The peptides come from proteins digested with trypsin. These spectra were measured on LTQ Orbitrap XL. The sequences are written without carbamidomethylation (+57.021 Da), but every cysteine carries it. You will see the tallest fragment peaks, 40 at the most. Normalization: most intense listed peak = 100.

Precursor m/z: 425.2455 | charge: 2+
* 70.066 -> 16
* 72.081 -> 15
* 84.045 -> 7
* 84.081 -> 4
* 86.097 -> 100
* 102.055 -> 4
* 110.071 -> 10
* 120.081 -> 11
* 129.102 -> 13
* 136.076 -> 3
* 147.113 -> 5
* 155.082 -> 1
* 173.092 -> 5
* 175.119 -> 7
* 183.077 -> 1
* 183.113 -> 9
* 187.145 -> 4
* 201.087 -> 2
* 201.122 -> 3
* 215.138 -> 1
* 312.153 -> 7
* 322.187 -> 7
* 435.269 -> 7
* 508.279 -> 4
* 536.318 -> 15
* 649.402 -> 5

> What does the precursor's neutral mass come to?
Using (m/z − 1.00728) × 2, the mass is 848.476 Da.

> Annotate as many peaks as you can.
175.119 is y1 +R; 322.187 is y2 +F; 435.269 is y3 +L; 536.318 is y4 +T; 649.402 is y5 +L; 201.087 is b2 +EA; 183.077 is b2-H2O; 102.055 is a1; 173.092 is a2; 187.145 is LT-CO internal; 215.138 is LT internal; 84.045 is E-H2O immonium; 86.097 is L/I immonium; 120.081 is F immonium

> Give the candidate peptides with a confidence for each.
EALTLFR
Match confidence: 99%
Other contenders: none

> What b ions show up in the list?
b2.

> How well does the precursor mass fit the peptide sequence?
Compared with the calculated m/z (425.2451), the error amounts to +1.0 ppm.